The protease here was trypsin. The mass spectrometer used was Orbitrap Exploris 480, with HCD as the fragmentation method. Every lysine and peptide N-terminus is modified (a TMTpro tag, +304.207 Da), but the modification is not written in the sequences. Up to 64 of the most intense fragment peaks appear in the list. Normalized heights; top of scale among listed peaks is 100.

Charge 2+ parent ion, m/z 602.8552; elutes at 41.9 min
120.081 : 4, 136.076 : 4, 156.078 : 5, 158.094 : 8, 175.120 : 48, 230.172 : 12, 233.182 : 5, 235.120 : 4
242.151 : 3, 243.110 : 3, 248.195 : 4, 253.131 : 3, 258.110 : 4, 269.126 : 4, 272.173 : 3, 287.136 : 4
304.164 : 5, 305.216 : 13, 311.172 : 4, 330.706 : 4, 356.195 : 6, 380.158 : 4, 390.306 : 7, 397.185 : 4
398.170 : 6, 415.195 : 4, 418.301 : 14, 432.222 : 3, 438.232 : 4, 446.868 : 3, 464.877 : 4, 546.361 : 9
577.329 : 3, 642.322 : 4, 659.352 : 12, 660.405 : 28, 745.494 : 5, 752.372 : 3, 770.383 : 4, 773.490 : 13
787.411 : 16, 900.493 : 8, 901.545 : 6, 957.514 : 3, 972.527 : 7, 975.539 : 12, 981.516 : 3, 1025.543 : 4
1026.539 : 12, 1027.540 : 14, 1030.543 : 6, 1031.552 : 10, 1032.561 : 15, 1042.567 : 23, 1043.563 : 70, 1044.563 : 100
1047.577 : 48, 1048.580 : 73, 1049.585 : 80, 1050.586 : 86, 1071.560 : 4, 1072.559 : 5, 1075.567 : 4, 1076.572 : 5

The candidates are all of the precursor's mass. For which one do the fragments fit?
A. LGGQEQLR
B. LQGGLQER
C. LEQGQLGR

Answer: B (LQGGLQER). Number of matched b and y ions: 4 for A, 10 for B and 3 for C.

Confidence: firm
Annotation: {"y1": 175.120, "y2": 304.164, "y3": 432.222, "y6": 659.352, "y7": 787.411, "b1": 418.301, "b2": 546.361, "b4": 660.405, "b5": 773.490, "b6": 901.545, "y1-NH3": 158.094, "y2-NH3": 287.136, "y3-NH3": 415.195, "y6-NH3": 642.322, "y7-NH3": 770.383, "a1": 390.306, "a5": 745.494, "internal QGG": 243.110, "internal QGGL": 356.195, "whole tag": 305.216}